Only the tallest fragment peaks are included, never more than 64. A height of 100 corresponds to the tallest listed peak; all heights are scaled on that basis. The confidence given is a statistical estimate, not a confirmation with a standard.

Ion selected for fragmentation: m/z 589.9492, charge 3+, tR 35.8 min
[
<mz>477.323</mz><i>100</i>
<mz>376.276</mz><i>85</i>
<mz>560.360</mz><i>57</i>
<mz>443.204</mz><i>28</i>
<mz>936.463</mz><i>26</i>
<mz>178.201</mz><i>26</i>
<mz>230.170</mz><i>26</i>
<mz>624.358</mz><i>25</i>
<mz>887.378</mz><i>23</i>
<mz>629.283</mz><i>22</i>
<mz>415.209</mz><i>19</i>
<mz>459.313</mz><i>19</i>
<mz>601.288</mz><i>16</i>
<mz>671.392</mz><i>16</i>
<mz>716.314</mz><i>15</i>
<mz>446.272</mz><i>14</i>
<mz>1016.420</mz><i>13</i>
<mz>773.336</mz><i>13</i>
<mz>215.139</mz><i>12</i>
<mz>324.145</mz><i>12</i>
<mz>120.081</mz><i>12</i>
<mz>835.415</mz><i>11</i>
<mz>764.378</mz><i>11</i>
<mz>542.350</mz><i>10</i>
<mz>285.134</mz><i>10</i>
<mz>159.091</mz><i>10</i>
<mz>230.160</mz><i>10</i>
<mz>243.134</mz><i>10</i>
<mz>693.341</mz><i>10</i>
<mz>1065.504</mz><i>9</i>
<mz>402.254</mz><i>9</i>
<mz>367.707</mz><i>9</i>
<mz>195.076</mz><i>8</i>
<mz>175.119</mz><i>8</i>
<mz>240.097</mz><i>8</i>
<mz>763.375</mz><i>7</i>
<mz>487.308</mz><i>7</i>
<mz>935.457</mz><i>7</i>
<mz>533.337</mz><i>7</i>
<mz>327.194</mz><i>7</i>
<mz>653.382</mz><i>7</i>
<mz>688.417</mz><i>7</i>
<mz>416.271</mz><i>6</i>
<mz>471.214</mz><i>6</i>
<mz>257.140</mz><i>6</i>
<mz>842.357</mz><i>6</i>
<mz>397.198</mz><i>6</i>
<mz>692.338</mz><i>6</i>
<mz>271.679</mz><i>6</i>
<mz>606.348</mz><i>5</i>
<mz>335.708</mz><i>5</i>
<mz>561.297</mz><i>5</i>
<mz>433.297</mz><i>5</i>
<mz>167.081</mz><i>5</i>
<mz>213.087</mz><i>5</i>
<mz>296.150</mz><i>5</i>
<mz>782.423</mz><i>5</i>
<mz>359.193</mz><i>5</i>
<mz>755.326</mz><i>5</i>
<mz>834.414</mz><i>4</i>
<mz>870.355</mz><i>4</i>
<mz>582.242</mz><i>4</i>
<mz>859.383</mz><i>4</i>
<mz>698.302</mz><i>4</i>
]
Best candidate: GTFHWSGNEQM(+15.99)TK(+229.16) (99%)
PTMs: oxidation on M11 and a TMT 6/10/11-plex tag on K13 | Backbone bonds with an ion: 9 of 12 | Source protein: Methionine adenosyltransferase 2 subunit beta (Mat2b, Q99LB6) | Location: 246-258 | Observed mass: 1766.826 Da
Assignments: 477.32 is y2; 376.28 is y1; 560.36 is y3-CH4SO; 443.20 is b4; 230.17 is cleaved tag; 624.36 is y3; 887.38 is b8; 629.28 is b5; 415.21 is a4; 459.31 is y2-H2O; 601.29 is a5; 716.31 is b6; 1016.42 is b9; 773.34 is b7; 324.15 is int HW; 120.08 is imm. F; 285.13 is int FH; 159.09 is imm. W; 230.16 is y2-H2O^2; 367.71 is y4-H2O^2; 688.42 is y4-CH4SO; 471.21 is int FHW; 257.14 is int FH-CO; 606.35 is y3-H2O; 296.15 is int HW-CO; 755.33 is b7-H2O; 870.36 is b8-NH3; 859.38 is a8; 698.30 is b6-H2O

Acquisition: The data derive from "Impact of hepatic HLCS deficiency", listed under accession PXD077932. In terms of species, the sample is from Mus musculus. Sample details: run type: fraction series; material: liver; genotype: Hlcs floxed; time: 24 h fasted; tmt mix: eGFP-injected control and iCre-injected Hlcs liver knockout; fraction: 19. Proteolytic enzyme: trypsin. Acquired on Orbitrap Fusion Lumos with HCD.